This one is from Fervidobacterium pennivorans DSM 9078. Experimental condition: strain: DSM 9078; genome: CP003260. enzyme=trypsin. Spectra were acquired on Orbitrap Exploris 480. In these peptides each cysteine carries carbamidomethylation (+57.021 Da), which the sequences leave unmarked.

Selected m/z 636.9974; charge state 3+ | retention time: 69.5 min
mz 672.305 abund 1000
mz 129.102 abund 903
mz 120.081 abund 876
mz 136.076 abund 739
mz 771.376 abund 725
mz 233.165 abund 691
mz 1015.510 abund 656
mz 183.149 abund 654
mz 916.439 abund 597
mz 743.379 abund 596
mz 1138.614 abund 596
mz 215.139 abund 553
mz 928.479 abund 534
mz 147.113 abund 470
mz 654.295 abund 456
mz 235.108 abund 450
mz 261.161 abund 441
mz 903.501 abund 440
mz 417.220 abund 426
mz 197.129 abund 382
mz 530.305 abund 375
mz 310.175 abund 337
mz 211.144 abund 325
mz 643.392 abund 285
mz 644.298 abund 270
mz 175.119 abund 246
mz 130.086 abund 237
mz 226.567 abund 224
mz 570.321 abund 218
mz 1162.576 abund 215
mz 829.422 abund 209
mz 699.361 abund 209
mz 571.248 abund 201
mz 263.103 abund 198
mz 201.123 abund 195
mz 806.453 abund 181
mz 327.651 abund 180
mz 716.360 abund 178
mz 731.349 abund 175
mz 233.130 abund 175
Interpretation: ARNDNTVPLSAAEFIYK - 0.99
Mods: none | Molecular formula: C85H133N23O27 | Monoisotopic mass: 1907.9741 Da | Precursor error: -2.0 ppm | Matched intensity: 65% | Backbone bonds with an ion: 8 of 16 | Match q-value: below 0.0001 | Cleavage: one end was not made by the enzyme | Order not fixed by the main ion series: A1-N5, P8-L9, S10-A12, F14-I15
Ion assignments:
672.305	b6
129.102	y1-H2O
120.081	F immonium
136.076	Y immonium
771.376	b7
233.165	FI-CO internal
183.149	PL-CO internal
743.379	a7
1138.614	y10
928.479	y8
147.113	y1
654.295	b6-H2O
261.161	FI internal
197.129	VP internal
310.175	y2
211.144	PL internal
130.086	y1-NH3
570.321	y4
699.361	y5
571.248	b5
201.123	TV internal
327.651	b6-H2O++